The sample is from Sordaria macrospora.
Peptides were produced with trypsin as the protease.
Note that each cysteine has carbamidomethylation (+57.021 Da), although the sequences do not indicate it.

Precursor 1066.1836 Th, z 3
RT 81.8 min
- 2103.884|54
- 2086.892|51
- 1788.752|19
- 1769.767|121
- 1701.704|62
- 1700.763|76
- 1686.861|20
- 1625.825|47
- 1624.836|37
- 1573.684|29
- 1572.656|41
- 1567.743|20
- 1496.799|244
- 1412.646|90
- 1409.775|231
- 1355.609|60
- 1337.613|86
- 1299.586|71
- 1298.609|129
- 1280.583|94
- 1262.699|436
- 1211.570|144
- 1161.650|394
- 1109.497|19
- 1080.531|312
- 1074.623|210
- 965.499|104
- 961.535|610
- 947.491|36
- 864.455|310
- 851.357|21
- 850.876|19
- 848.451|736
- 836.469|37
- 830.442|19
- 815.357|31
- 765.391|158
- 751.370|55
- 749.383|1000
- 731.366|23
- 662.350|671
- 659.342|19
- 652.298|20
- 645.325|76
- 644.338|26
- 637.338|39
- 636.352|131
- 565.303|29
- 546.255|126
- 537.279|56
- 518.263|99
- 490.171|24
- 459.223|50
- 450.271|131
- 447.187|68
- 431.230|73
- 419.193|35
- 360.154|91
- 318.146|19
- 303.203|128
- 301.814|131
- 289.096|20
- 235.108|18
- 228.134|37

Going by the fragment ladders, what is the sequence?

The precursor is at m/z 1066.1836, its charge is 3+, and its neutral mass is 3195.529 Da.

The y series goes from the C-terminus, and its starting value is water plus a proton (19.018):
y? 303.203: +284.185 = a gap, perhaps K + R
y? 450.271: +147.068 = F
y? 565.303: +115.032 = D
y? 662.350: +97.047 = P
y? 749.383: +87.033 = S
y? 848.451: +99.068 = V
y? 961.535: +113.084 = L/I
y? 1074.623: +113.088 = L/I
y? 1161.650: +87.027 = S
y? 1262.699: +101.049 = T
y? 1409.775: +147.076 = F
y? 1496.799: +87.024 = S
The gap from the last y ion to the whole peptide (MH+) is 1699.74, which corresponds to an unread stretch

Beginning at a proton (1.007), read the b ions from the N-terminus:
b2 228.134: +227.127 = a gap, perhaps A + R, or L/I + N, or Q + V
b? 537.279: +309.145 = an unread stretch
b? 636.352: +99.073 = V
b? 765.391: +129.039 = E
b? 864.455: +99.064 = V
b? 965.499: +101.044 = T
b? 1080.531: +115.032 = D
b? 1211.570: +131.039 = M
b? 1298.609: +87.039 = S
b? 1412.646: +114.037 = possibly N, or G + G

Given the precursor mass, the b ion at 1412.646 and the y ion at 1496.799 break bonds that are 288.10 apart: a gap, perhaps C(+57.02) + Q

Putting the steps together: [227.127][309.145]VEVTDMS[114.037][288.10]SFTSLLVSPDF[284.185]. This is not a full sequence. I and L are not distinguished.

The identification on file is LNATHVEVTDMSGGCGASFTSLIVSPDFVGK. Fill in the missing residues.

227.127 Da is LN, whose residues add up to 227.127.
309.145 Da is ATH, whose residues add up to 309.144.
114.037 Da is GG, whose residues add up to 114.043.
288.10 Da is C(cam)GA, whose residues add up to 288.089.
284.185 Da is VGK, whose residues add up to 284.185.
The whole peptide comes to 3195.522 Da, against 3195.529 measured.

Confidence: secure, 99%
Peak annotations: b(2) = 228.134; int SF = 235.108; int CGA = 289.096; y(3) = 303.203; int PDF = 360.154; int DFVG = 419.193; int SPDF = 447.187; y(4) = 450.271; int PDFV = 459.223; b(5) = 537.279; y(5) = 565.303; b(6) = 636.352; y(6)-H2O = 644.338; y(6)-NH3 = 645.325; y(6) = 662.350; y(7)-H2O = 731.366; y(7) = 749.383; b(7) = 765.391; b(16)(2+) = 815.357; y(8)-H2O = 830.442; y(8) = 848.451; b(17)(2+) = 850.876; b(8) = 864.455; b(9)-H2O = 947.491; y(9) = 961.535; b(9) = 965.499; y(10) = 1074.623; b(10) = 1080.531; b(22)-H2O(2+) = 1109.497; y(11) = 1161.650; b(11) = 1211.570; y(12) = 1262.699; b(12)-H2O = 1280.583; b(12) = 1298.609; b(13)-H2O = 1337.613; b(13) = 1355.609; y(13) = 1409.775; b(14) = 1412.646; y(14) = 1496.799; b(15) = 1572.656; y(16) = 1624.836; y(16) iso1 = 1625.825; b(17) = 1700.763; b(18)-H2O = 1769.767